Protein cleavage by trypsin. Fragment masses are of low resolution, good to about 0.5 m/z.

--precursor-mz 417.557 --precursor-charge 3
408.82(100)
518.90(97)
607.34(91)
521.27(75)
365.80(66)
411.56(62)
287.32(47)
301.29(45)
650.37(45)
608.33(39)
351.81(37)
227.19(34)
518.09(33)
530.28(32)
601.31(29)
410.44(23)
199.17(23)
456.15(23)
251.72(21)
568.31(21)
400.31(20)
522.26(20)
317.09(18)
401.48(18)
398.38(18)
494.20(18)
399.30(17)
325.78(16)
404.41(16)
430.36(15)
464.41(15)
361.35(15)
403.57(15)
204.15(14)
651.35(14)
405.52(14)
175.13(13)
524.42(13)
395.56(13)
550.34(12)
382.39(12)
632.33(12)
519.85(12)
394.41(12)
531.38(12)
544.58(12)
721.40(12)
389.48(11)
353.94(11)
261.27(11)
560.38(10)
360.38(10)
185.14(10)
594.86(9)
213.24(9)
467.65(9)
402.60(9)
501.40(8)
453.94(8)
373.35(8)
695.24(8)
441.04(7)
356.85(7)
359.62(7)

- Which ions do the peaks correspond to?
  y2 = 204.15 | y4 = 464.41 | y5 = 521.27 | y5^2 = 261.27 | y6 = 650.37 | y6^2 = 325.78 | y7 = 721.40 | y7^2 = 361.35 | y10^2 = 560.38 | b4 = 530.28 | b5 = 601.31 | b5^2 = 301.29 | b6^2 = 365.80 | b7^2 = 394.41 | b8^2 = 467.65 | b9^2 = 524.42 | b6-18^2 = 356.85 | precursor-18^3 = 411.56 | y5+i = 522.26 | b4+i = 531.38 | y6+i = 651.35

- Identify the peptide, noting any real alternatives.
  MREIAEGFLGK, probability 99%

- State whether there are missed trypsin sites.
  1 (after R2).

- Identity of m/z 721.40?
  The peak at m/z 721.40 is assigned to y7, which represents the last 7 residues (AEGFLGK), charge 1+.

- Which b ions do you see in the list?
  b4, b5, b6, b7, b8 and b9.